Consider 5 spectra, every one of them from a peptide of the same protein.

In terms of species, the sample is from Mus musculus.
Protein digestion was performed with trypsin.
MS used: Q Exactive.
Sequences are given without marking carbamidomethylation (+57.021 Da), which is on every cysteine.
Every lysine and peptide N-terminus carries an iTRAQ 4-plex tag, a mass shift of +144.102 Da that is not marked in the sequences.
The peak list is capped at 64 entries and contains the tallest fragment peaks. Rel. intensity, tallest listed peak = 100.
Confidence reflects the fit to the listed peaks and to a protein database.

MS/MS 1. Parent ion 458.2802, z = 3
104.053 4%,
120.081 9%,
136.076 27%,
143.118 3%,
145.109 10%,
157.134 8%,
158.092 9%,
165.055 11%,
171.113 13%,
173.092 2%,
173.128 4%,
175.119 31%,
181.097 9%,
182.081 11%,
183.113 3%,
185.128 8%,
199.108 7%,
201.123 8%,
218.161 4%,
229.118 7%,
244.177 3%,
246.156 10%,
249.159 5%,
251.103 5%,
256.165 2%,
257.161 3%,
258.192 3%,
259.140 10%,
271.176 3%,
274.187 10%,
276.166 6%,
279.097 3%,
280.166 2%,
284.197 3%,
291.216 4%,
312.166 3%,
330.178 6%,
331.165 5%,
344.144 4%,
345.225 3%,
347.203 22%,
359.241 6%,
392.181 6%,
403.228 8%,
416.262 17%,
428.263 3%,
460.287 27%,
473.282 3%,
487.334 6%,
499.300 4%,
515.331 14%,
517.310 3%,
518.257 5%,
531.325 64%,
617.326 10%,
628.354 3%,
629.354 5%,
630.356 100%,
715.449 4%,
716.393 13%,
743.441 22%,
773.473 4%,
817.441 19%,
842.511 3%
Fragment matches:
m/z 175.119: y1 +R
m/z 276.166: y2 +T
m/z 347.203: y3 +A
m/z 460.287: y4 +L
m/z 531.325: y5 +A
m/z 246.156: b1 +T
m/z 359.241: b2 +L
m/z 416.262: b3 +G
m/z 515.331: b4 +V
m/z 630.356: b5 +D
m/z 743.441: b6 +L
m/z 842.511: b7 +V
m/z 158.092: y1-NH3
m/z 259.140: y2-NH3
m/z 330.178: y3-NH3
m/z 257.161: y5-H2O(2+)
m/z 218.161: a1
m/z 487.334: a4
m/z 715.449: a6
m/z 143.118: internal LG-CO
m/z 157.134: internal AL-CO
m/z 171.113: internal LG
m/z 173.092: internal AT
m/z 185.128: internal AL
m/z 201.123: internal DL-CO
m/z 229.118: internal DL
m/z 256.165: internal ALA
m/z 284.197: internal LVA
m/z 145.109: cleaved tag
Matches:
1) TLGVDLVALATR: firm

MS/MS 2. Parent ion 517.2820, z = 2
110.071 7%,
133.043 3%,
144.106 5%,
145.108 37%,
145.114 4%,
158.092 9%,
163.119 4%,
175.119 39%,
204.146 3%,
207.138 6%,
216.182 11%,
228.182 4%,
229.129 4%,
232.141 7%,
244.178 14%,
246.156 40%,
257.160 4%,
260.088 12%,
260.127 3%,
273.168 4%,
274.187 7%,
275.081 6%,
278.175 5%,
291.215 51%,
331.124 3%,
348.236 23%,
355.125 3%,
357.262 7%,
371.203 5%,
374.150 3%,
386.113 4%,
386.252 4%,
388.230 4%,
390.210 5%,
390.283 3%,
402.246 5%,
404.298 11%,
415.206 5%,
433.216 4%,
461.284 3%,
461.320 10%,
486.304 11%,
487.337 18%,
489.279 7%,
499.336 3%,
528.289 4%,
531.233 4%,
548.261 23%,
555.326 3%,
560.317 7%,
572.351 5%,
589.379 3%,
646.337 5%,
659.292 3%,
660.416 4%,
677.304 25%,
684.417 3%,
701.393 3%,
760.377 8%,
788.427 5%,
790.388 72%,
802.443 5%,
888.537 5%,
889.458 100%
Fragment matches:
m/z 175.119: y1 +R
m/z 274.187: y2 +V
m/z 388.230: y3 +N
m/z 548.261: y4 +C
m/z 677.304: y5 +E
m/z 790.388: y6 +I
m/z 244.178: b1 +V
m/z 357.262: b2 +I
m/z 486.304: b3 +E
m/z 646.337: b4 +C
m/z 760.377: b5 +N
m/z 158.092: y1-NH3
m/z 257.160: y2-NH3
m/z 371.203: y3-NH3
m/z 531.233: y4-NH3
m/z 659.292: y5-H2O
m/z 216.182: a1
m/z 374.150: internal CNV
m/z 133.043: imm. C(cam)
m/z 145.108: cleaved tag
Matches:
1) VIECNVR: firm

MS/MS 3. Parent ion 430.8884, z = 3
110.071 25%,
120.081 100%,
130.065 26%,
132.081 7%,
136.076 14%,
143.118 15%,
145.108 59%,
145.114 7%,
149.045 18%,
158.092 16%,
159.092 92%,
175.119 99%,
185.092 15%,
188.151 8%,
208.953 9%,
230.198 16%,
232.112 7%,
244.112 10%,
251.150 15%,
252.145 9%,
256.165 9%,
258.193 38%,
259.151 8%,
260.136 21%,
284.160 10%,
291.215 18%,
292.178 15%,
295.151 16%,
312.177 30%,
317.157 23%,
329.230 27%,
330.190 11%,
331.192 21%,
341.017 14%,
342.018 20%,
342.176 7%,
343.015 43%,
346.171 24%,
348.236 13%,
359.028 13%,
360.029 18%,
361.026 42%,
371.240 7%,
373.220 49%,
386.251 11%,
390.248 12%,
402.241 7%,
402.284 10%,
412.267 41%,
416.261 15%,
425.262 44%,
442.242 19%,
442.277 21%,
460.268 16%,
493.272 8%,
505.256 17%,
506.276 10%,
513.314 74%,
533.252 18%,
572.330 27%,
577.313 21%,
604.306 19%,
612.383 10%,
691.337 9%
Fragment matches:
m/z 175.119: y1 +R
m/z 312.177: y2 +H
m/z 425.262: y3 +L
m/z 572.330: y4 +F
m/z 258.193: b1 +I
m/z 373.220: b2 +D
m/z 533.252: b3 +C
m/z 158.092: y1-NH3
m/z 295.151: y2-NH3
m/z 230.198: a1
m/z 505.256: a3
m/z 110.071: imm. H
m/z 120.081: imm. F
m/z 159.092: imm. W
m/z 145.108: cleaved tag
Matches:
1) IDCWFLHR: firm

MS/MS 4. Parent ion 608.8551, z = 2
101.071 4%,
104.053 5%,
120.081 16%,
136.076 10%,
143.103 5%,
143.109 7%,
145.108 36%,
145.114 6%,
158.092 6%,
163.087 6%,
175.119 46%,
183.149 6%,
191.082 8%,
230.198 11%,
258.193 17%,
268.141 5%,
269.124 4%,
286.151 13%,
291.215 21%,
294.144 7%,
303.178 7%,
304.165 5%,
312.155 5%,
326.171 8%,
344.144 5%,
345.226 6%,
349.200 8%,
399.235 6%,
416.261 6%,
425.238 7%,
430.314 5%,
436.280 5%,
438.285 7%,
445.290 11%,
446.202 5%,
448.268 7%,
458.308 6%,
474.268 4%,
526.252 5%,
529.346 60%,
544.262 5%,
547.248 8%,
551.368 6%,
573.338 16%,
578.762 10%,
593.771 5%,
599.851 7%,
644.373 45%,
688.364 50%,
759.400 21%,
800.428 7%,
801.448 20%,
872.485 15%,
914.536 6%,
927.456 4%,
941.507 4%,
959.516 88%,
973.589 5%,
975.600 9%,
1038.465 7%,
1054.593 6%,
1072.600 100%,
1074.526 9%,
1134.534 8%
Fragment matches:
m/z 175.119: y1 +R
m/z 303.178: y2 +Q
m/z 416.261: y3 +L
m/z 529.346: y4 +L
m/z 644.373: y5 +D
m/z 759.400: y6 +D
m/z 872.485: y7 +L
m/z 959.516: y8 +S
m/z 258.193: b1 +L
m/z 345.226: b2 +S
m/z 458.308: b3 +L
m/z 573.338: b4 +D
m/z 688.364: b5 +D
m/z 801.448: b6 +L
m/z 914.536: b7 +L
m/z 158.092: y1-NH3
m/z 286.151: y2-NH3
m/z 399.235: y3-NH3
m/z 941.507: y8-H2O
m/z 230.198: a1
m/z 430.314: a3
m/z 599.851: precursor-H2O(2+)
m/z 344.144: internal LDD
m/z 101.071: imm. Q
m/z 145.108: cleaved tag
Matches:
1) LSLDDLLQR: firm

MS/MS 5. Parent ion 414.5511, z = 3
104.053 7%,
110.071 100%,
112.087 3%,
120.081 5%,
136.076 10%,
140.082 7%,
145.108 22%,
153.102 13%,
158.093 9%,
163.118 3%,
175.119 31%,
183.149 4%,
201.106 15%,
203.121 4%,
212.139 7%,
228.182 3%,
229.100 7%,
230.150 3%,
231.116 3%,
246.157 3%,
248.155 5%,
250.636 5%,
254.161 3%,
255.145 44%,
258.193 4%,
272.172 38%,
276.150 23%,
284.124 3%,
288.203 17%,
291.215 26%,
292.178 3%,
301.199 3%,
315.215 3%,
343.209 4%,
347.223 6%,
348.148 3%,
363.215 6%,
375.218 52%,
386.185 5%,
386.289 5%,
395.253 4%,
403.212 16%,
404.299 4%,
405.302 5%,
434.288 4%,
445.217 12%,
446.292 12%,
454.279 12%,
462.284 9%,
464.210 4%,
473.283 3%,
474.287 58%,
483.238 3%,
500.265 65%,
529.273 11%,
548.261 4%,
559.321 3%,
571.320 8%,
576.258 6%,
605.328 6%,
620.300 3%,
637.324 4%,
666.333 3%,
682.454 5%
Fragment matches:
m/z 175.119: y1 +R
m/z 272.172: y2 +P
m/z 403.212: y3 +M
m/z 500.265: y4 +P
m/z 250.636: y4(2+)
m/z 637.324: y5 +H
m/z 276.150: b1 +M
m/z 375.218: b2 +V
m/z 474.287: b3 +V
m/z 605.328: b4 +M
m/z 158.093: y1-NH3
m/z 254.161: y2-H2O
m/z 255.145: y2-NH3
m/z 386.185: y3-NH3
m/z 483.238: y4-NH3
m/z 620.300: y5-NH3
m/z 248.155: a1
m/z 347.223: a2
m/z 446.292: a3
m/z 201.106: internal PM-CO
m/z 203.121: internal VM-CO
m/z 229.100: internal PM
m/z 231.116: internal VM
m/z 104.053: imm. M
m/z 110.071: imm. H
m/z 112.087: imm. R-NH3
m/z 145.108: cleaved tag
Matches:
1) MVVMHPMPR: firm

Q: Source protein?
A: Multifunctional protein CAD (Cad, B2RQC6).